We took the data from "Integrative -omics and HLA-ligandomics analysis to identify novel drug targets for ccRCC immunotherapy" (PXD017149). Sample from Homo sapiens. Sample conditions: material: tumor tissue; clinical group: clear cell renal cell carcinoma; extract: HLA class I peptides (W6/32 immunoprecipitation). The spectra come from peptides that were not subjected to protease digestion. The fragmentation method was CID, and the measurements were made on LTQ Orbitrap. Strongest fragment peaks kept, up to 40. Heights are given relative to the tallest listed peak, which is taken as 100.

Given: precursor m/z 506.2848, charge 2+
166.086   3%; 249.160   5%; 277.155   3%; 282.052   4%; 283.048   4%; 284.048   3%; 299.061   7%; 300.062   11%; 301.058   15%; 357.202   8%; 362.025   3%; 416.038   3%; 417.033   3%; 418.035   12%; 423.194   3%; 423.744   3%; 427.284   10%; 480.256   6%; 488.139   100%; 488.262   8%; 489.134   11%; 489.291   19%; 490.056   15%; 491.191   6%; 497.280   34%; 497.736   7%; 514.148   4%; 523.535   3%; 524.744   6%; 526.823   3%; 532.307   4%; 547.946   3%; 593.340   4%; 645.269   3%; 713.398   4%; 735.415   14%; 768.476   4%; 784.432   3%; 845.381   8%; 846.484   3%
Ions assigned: 166.086 y1 +F, 480.256 y4 +SAR, 593.340 y5 +I, 735.415 y7 +AA, 277.155 b2 +YI, 532.307 b5 +AAI, 846.484 b8 +SAR, 423.744 b8 2+, 249.160 a2, 497.280 parent-H2O 2+
Best candidate: YIAAISARF
Probability correct: 98%
Also possible: n/a
Molecular formula: C48H74N12O12; Monoisotopic mass: 1010.5549 Da; Error: +0.1 ppm; Backbone bonds with an ion: 4 of 8